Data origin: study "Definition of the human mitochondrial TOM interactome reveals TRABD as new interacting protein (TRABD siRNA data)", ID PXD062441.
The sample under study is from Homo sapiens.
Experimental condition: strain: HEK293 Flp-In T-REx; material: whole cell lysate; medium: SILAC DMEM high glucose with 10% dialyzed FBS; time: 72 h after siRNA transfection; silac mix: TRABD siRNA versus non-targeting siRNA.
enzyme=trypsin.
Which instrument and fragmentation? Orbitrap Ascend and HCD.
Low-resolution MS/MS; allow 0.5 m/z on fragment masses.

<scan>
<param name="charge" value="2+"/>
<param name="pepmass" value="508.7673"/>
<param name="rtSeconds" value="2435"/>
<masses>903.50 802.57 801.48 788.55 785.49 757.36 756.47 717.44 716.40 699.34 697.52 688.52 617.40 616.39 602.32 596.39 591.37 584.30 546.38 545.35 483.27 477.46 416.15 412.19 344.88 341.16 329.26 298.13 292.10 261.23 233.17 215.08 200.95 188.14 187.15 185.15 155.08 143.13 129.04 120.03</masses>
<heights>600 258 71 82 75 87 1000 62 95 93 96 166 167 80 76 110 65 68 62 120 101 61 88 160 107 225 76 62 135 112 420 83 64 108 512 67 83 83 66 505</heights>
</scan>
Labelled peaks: 120.03 is immonium F, 155.08 is y1, 233.17 is a2, 261.23 is b2, 341.16 is y2, 412.19 is y3, 483.27 is y4, 699.34 is y6, 756.47 is y7, 757.36 is y7 M+1, 903.50 is y8
Match: IFGSEAAWK[+8.0142] (almost certain)
Formula: C42[13C]6H69N9[15N]2O13; Cleavages seen: 7 of 8; Source protein: Very long-chain specific acyl-CoA dehydrogenase, mitochondrial (ACADVL, P49748); Residues: 420-428; Protein's organism: Homo sapiens